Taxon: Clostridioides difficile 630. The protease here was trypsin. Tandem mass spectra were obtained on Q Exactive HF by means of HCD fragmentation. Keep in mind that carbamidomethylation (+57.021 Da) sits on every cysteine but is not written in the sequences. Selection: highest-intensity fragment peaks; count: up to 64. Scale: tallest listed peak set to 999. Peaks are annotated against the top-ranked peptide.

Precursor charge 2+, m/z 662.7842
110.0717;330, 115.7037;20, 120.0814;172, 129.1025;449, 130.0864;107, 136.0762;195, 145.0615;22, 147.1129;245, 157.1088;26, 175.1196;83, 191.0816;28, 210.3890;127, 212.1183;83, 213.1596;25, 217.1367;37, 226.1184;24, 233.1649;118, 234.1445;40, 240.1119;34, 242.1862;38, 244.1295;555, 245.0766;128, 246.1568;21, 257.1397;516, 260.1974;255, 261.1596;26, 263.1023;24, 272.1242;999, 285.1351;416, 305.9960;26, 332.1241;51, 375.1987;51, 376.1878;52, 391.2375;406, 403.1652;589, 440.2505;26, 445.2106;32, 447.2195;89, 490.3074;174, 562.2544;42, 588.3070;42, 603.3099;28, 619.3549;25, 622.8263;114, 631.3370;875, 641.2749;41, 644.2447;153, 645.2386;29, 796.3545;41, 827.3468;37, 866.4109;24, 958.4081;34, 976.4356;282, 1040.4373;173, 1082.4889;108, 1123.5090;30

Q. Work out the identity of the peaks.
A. 147.1129 y1, 447.2195 y4, 562.2544 y5, 796.3545 y7, 1040.4373 y9, 285.1351 b2, 129.1025 y1-H2O, 130.0864 y1-NH3, 976.4356 y9-CH4SO, 1123.5090 y10-CH4SO, 257.1397 a2, 110.0717 immonium H, 120.0814 immonium F

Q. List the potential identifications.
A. HFPM[Oxidation]SFDGNEK
Match confidence: very strong, 98%

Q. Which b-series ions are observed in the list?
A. b2.

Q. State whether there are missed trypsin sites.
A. Missed sites: 0.

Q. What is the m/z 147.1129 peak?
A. m/z 147.1129 is labelled y1, which refers to the last residue (K), charge 1+.